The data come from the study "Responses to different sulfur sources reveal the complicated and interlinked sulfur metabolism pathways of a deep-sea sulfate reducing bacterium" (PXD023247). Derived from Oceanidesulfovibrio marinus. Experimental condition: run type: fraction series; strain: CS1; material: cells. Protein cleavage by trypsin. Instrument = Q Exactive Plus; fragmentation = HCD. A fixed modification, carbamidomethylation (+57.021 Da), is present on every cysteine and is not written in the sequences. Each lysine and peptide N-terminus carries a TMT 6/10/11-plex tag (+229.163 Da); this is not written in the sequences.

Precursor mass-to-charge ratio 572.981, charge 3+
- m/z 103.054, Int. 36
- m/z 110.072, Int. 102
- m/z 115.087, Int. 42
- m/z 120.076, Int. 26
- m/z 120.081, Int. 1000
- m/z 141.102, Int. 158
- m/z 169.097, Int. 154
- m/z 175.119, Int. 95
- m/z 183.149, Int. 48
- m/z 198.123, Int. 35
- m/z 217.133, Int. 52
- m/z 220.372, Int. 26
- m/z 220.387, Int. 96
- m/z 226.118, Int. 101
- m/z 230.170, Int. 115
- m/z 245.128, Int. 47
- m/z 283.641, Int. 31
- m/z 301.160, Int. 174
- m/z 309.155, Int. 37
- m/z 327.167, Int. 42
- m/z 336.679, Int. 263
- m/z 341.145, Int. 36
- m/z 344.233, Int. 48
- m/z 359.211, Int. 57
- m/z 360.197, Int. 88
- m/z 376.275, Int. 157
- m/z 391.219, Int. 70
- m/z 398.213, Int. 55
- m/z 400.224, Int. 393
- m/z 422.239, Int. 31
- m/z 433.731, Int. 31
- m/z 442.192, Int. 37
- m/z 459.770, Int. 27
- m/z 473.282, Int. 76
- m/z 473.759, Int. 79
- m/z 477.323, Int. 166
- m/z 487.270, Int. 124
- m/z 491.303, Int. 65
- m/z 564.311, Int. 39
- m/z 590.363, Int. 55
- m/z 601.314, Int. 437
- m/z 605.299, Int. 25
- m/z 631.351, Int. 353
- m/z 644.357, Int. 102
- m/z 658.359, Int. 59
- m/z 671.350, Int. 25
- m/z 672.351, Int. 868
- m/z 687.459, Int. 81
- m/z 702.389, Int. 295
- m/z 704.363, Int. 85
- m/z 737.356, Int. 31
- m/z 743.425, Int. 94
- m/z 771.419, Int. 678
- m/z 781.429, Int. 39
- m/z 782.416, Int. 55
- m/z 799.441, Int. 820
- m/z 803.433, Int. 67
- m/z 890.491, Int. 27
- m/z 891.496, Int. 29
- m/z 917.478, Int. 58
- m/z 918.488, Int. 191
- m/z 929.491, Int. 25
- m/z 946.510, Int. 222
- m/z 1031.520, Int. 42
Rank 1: EQNAVFPAGTIGQR (prob. 99%)
Chemical formula: C72[13C]4H122N21[15N]O23; Theoretical neutral mass: 1715.9158 Da; Bonds covered: 11 of 13
Peak annotations:
120.081 imm F
141.102 internal PA-CO
169.097 internal PA
175.119 y1
217.133 internal FP-CO
226.118 internal PAG
230.170 whole tag
245.128 internal FP
327.167 internal PAGT
359.211 b1
360.197 y3
391.219 y8-H2O++
400.224 y8++
473.282 y4
473.759 y9++
487.270 b2
601.314 b3
631.351 y6
644.357 a4
671.350 y13-NH3++
672.351 b4
702.389 y7
743.425 a5
771.419 b5
781.429 y8-H2O
782.416 y8-NH3
799.441 y8
890.491 a6
891.496 a6 13C
918.488 b6
929.491 y9-NH3
946.510 y9